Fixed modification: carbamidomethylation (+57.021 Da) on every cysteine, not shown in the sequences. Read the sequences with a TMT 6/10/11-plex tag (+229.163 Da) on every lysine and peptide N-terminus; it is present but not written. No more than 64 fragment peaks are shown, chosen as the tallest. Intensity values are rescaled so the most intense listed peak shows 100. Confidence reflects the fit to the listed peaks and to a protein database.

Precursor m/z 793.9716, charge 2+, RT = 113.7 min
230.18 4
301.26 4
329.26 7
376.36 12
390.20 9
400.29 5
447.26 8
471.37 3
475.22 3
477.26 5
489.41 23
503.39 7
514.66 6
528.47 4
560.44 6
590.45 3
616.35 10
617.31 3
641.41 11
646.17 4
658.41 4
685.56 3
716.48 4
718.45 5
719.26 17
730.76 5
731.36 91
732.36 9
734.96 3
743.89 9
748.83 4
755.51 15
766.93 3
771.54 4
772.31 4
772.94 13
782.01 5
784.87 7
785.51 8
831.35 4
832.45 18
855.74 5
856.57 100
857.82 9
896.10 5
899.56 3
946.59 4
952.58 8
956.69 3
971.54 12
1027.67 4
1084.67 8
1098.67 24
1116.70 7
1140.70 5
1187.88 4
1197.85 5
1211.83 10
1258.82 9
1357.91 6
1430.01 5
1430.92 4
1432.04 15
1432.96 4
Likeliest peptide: CLLDPAQLAK
Probability correct: 0.99
PTMs: only the fixed ones | Theoretical neutral mass: 1585.9267 Da | Precursor error: +1.2 ppm | Backbone bonds with an ion: 8 of 9 | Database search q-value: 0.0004 | Species: Paratrimastix pyriformis | Precursor neutral mass: 1585.929 Da
Peak annotations:
  376.36 y1
  447.26 y2
  560.44 y3
  856.57 y6
  971.54 y7
  1084.67 y8
  1197.85 y9
  390.20 b1
  503.39 b2
  616.35 b3
  731.36 b4
  899.56 b6
  1027.67 b7
  1140.70 b8
  1211.83 b9
  475.22 a2
  617.31 b3 13C
  732.36 b4 13C

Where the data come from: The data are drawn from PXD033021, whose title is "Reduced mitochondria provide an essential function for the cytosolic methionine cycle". Sample species: Paratrimastix pyriformis. Recorded for this sample: material: cells; tmt channels: differential centrifugation subcellular fractions (LOPIT). Digestion enzyme: trypsin. The instrument in this experiment was Orbitrap Fusion; ions were fragmented by CID. Fragment tolerance: 0.5 m/z.